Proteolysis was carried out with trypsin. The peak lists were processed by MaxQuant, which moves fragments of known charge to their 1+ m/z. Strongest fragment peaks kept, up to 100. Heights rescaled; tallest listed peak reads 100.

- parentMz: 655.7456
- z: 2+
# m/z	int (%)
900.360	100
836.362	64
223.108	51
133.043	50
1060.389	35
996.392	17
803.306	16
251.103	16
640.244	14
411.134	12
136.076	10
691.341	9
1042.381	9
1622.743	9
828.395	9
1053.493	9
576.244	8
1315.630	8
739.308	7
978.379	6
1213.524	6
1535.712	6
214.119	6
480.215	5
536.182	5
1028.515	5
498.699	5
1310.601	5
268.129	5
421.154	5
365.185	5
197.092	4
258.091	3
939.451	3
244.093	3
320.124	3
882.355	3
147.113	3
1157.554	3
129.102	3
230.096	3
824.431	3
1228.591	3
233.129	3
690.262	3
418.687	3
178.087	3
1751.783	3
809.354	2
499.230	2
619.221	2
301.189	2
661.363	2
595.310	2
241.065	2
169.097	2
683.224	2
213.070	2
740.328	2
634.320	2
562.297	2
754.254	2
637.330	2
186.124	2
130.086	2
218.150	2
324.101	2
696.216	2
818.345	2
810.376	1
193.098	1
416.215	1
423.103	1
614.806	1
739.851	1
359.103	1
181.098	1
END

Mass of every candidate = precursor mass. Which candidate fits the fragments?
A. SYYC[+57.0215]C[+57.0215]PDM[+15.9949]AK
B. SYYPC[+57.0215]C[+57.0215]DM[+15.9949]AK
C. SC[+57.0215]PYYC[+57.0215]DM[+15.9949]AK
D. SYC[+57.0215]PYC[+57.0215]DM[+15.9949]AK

Choice D (SYC[+57.0215]PYC[+57.0215]DM[+15.9949]AK). b and y ions matched to peaks: 6 for A, 7 for B, 6 for C and 10 for D.

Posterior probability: 99%
Interpreted peaks: 147.113 = y1; 218.150 = y2; 365.185 = y3; 480.215 = y4; 640.244 = y5; 803.306 = y6; 900.360 = y7; 1060.389 = y8; 251.103 = b2; 411.134 = b3; 129.102 = y1-18; 130.086 = y1-17; 301.189 = y3-64; 416.215 = y4-64; 576.244 = y5-64; 739.308 = y6-64; 836.362 = y7-64; 882.355 = y7-18; 996.392 = y8-64; 1042.381 = y8-18; 223.108 = a2; 230.096 = internal C[+57.0215]P-28; 258.091 = internal C[+57.0215]P; 324.101 = internal YC[+57.0215]; 421.154 = internal YC[+57.0215]P; 423.103 = internal C[+57.0215]DM[+15.9949]; 536.182 = internal PYC[+57.0215]D; 754.254 = internal PYC[+57.0215]DM[+15.9949]A; 133.043 = immonium C(cam); 136.076 = immonium Y